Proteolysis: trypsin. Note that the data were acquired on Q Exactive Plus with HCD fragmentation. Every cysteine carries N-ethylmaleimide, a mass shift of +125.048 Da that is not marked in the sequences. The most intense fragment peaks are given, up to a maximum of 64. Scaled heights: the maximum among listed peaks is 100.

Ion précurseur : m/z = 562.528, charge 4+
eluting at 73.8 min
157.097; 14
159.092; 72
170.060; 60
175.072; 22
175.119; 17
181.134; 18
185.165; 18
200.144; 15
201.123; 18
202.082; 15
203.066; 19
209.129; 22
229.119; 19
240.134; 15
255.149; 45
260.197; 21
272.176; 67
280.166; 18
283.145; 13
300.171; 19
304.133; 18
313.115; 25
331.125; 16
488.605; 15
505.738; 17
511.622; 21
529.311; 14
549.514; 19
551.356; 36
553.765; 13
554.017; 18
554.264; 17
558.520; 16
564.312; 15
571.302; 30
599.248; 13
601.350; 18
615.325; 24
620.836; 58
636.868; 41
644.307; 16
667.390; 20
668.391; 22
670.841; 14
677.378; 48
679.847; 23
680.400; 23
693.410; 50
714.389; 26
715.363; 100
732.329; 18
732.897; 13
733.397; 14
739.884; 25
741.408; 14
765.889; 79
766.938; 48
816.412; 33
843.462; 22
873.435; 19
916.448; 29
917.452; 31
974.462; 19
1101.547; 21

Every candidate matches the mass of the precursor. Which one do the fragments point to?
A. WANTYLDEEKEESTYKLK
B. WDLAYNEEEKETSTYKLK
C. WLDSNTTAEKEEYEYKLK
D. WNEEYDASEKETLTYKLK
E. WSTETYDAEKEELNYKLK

The peptide is WLDSNTTAEKEEYEYKLK (C). The matched b and y ions number 2 for A, 2 for B, 13 for C, 2 for D and 2 for E.

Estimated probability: 99%
Assigned peaks: 260.20 (y2) | 551.36 (y4) | 680.40 (y5) | 843.46 (y6) | 1101.55 (y8) | 615.33 (y9^2) | 679.85 (y10^2) | 715.36 (y11^2) | 765.89 (y12^2) | 816.41 (y13^2) | 873.44 (y14^2) | 974.46 (y16^2) | 300.17 (b2) | 670.84 (y10-18^2) | 599.25 (b5-17) | 272.18 (a2) | 159.09 (immonium W)